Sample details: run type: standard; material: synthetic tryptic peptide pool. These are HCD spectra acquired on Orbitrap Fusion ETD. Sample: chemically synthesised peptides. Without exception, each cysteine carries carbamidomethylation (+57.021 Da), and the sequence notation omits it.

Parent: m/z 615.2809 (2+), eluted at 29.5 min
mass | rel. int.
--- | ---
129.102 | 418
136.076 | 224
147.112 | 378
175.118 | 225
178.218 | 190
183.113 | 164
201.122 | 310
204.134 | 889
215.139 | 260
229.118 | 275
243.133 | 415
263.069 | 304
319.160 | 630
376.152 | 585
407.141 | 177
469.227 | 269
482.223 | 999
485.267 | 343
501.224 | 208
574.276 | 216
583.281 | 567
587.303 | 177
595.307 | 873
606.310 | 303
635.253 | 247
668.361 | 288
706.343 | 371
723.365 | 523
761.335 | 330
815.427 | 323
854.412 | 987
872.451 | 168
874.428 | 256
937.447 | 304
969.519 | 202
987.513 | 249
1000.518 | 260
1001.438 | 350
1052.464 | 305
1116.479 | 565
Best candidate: LDM[+15.9949]MQIYDGK, 0.98
Mass error: +0.4 ppm
Explained intensity: 67%
Cleavages seen: 8 of 9
Measured neutral mass: 1228.547 Da
Peaks accounted for: 482.223 y4; 854.412 y7; 204.134 y2; 595.307 y5; 319.160 y3; 376.152 b3; 583.281 prec-CH4SO^2; 723.365 y6; 129.102 y1-H2O; 147.112 y1; 706.343 y6-NH3; 1001.438 y8; 201.122 a2; 1052.464 y9-CH4SO; 937.447 y8-CH4SO; 263.069 internal DM[+15.9949]; 229.118 b2; 469.227 y8-CH4SO^2; 635.253 b5; 136.076 imm Y; 501.224 y8^2; 407.141 internal M[+15.9949]MQ